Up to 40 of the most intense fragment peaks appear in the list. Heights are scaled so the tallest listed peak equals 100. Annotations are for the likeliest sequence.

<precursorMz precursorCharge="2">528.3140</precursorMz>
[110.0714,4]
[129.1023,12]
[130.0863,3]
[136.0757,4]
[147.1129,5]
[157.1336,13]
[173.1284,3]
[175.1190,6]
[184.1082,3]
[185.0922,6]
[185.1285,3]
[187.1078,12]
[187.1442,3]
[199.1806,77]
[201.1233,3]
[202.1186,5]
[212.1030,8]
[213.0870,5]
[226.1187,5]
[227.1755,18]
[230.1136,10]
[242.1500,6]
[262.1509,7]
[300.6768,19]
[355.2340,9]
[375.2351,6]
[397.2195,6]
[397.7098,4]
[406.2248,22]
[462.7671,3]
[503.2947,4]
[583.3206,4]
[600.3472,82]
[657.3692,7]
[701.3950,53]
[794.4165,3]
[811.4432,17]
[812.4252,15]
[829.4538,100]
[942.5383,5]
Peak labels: y1 at 175.1190; y2 at 262.1509; y3 at 375.2351; y4 at 503.2947; y5 at 600.3472; y5^2+ at 300.6768; y6 at 701.3950; y7 at 829.4538; y8 at 942.5383; b2 at 227.1755; b3 at 355.2340; y5-NH3 at 583.3206; y7-H2O at 811.4432; y7-NH3 at 812.4252; y7-H2O^2+ at 406.2248; y8-H2O^2+ at 462.7671; a2 at 199.1806; int. LS-CO at 173.1284; int. LS at 201.1233; int. QT-CO at 202.1186; int. QT-H2O at 212.1030; int. PQ at 226.1187; int. QT at 230.1136; int. IQ at 242.1500
Possible identities:
#1 LIQTPQLSR | 0.99
Modifications: none; Calculated monoisotopic mass: 1054.6135 Da; Explained intensity: 84%; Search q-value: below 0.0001; Order not shown by the fragments: none

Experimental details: The study covers Sulfurospirillum multivorans and Sulfurospirillum cavolei NBRC 109482. The peptides result from digestion with trypsin. Instrument: Orbitrap Fusion; fragmentation: HCD.